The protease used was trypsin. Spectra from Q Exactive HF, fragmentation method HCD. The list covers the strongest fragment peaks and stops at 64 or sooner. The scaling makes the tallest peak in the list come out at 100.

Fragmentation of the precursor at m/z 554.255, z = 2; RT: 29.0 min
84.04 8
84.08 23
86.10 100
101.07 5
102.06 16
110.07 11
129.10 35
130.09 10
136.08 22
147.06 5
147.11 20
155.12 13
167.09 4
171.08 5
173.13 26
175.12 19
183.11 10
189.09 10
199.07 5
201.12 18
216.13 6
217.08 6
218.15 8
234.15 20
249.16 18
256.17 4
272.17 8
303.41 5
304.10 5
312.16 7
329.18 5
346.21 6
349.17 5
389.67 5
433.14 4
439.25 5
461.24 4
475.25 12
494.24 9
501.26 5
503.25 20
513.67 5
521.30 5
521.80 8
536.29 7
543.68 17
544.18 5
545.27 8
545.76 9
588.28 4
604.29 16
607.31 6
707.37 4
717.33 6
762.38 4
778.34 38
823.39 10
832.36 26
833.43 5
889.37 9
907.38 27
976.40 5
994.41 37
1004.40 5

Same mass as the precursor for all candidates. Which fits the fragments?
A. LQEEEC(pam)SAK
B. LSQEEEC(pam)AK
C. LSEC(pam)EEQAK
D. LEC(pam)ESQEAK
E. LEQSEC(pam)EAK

The answer is LSEC(pam)EEQAK, option C. Matched b and y ions per candidate: 3 for A, 6 for B, 10 for C, 4 for D and 3 for E.

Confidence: 90%
Identified fragments: {"84.04": "immonium E-18", "84.08": "immonium K-17", "86.10": "immonium L/I", "101.07": "immonium Q", "102.06": "immonium E", "129.10": "y1-18", "130.09": "y1-17", "147.11": "y1", "173.13": "a2", "183.11": "b2-18", "189.09": "SE-28 internal", "199.07": "SE-18 internal", "201.12": "b2", "217.08": "SE internal", "218.15": "y2", "304.10": "EC(pam) internal", "312.16": "b3-18", "329.18": "y3-17", "346.21": "y3", "389.67": "y6^2+", "433.14": "EC(pam)E internal", "475.25": "y4", "604.29": "y5", "778.34": "y6", "889.37": "y7-18", "907.38": "y7", "976.40": "y8-18", "994.41": "y8"}